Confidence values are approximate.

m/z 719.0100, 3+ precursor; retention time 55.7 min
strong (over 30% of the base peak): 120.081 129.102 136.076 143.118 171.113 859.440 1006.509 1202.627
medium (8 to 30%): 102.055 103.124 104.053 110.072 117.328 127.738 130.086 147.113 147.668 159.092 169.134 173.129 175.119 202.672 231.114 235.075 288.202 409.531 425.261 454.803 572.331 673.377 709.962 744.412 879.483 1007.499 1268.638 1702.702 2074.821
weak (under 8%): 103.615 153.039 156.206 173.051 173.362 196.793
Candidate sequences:
#1 GIVGNSM(ox)YDPVFDATFHLR (prob. 99%)
Modified residues: oxidation on M7
Chemical formula: C97H143N25O29S
Calculated mass: 2154.0204 Da
Precursor mass error: -5.7 ppm
Share of listed intensity explained: 67%
Bonds covered: 10 of 18
Protein: Autotaxin (ENPP2, Q13822)
Position in protein: 227-245
Taxon: Homo sapiens
Termini: one end was not made by the enzyme
Residues the ladder does not order: G1-I2, V3-D9, P10-V11
Matched peaks:
m/z 104.053: imm M
m/z 110.072: imm H
m/z 120.081: imm F
m/z 136.076: imm Y
m/z 143.118: a2
m/z 171.113: b2
m/z 175.119: y1
m/z 235.075: internal-SM(ox)
m/z 288.202: y2
m/z 425.261: y3
m/z 572.331: y4
m/z 673.377: y5
m/z 744.412: y6
m/z 859.440: y7
m/z 1006.509: y8
m/z 1202.627: y10

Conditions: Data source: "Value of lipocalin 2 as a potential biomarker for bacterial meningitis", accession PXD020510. Species of origin: Homo sapiens. Sample details: material: cerebrospinal fluid. Digestion: trypsin. Source instrument: Q Exactive HF.